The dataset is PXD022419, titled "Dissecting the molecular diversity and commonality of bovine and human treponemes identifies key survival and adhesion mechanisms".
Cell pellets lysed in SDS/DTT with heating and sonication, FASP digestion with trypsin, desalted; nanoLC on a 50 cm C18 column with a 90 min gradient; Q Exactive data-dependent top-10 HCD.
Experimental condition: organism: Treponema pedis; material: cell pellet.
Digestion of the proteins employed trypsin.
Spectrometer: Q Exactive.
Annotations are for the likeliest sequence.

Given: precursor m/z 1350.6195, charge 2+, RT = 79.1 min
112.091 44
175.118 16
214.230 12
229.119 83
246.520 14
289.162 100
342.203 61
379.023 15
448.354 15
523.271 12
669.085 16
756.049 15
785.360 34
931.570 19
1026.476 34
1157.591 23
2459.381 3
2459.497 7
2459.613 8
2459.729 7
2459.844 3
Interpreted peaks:
| m/z | ion |
|---|---|
| 175.118 | y1+ |
| 229.119 | b2+ |
| 289.162 | y2+ |
| 342.203 | b3+ |
| 785.360 | y6+ |
Matches:
#1 VELVADEWC[Carbamidomethyl]NTLEDIQYFADNR	about even